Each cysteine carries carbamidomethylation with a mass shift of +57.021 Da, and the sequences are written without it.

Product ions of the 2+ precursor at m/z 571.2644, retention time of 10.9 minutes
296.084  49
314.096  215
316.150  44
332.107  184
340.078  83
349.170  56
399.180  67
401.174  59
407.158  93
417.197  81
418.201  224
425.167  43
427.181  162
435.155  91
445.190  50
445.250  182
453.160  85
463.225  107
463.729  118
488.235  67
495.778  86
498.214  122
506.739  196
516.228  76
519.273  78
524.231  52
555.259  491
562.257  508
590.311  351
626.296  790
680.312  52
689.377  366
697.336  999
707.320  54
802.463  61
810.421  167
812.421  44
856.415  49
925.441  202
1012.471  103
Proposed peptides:
1. ESDLAAHQDR, probability 99%
Calculated mass: 1140.5160 Da | Error: -1.5 ppm | Cleavages seen: 7 of 9 | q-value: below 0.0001 | Neutral mass: 1140.514 Da
Peak identities:
m/z 697.336: y6
m/z 626.296: y5
m/z 562.257: precursor-H2O++
m/z 555.259: y4
m/z 418.201: y3
m/z 314.096: b3-H2O
m/z 925.441: y8
m/z 506.739: y9++
m/z 332.107: b3
m/z 810.421: y7
m/z 427.181: b4-H2O
m/z 498.214: b5-H2O
m/z 463.729: y8++ iso1
m/z 463.225: y8++
m/z 1012.471: y9
m/z 417.197: a4
m/z 516.228: b5
m/z 488.235: a5
m/z 401.174: y3-NH3
m/z 349.170: y6++
m/z 680.312: y6-NH3
m/z 445.190: b4
m/z 316.150: internal-SDL

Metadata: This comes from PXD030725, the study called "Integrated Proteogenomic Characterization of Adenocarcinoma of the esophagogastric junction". Origin (species): Homo sapiens. Experimental condition: material: esophagogastric junction tissue. Digested with trypsin. Acquisition was done on autoflex.